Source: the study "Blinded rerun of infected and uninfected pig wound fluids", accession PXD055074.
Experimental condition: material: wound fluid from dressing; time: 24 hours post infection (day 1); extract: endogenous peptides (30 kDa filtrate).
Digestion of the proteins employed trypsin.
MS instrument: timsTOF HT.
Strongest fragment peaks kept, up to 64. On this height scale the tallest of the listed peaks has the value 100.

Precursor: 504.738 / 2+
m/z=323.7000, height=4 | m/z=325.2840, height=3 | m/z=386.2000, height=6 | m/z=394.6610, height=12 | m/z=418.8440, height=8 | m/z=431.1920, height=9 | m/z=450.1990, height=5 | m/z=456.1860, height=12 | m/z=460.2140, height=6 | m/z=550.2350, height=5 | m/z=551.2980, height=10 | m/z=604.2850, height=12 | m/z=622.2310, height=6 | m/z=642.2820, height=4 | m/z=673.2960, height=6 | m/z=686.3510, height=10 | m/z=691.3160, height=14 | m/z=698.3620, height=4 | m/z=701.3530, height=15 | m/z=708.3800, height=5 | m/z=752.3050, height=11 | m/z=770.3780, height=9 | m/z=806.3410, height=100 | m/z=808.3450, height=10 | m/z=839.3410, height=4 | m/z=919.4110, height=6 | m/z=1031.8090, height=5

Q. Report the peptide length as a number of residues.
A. Length: 11 residues.

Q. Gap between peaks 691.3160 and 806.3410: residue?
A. The spacing of 115.0250 matches aspartate (D), whose residue mass is 115.0269.

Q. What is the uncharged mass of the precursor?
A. Using (m/z − 1.00728) × 2, the mass is 1007.461 Da.

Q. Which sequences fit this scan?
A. THPGGPGSDLA
Match probability: 99%

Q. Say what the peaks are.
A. b10(2+) = 460.21, b7 = 604.29, b8-H2O = 673.30, b8 = 691.32, y9 = 770.38, b9 = 806.34, b10 = 919.41

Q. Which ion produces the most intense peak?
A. The peak at m/z 806.3410 belongs to b9, i.e. the first 9 residues (THPGGPGSD), charge 1+.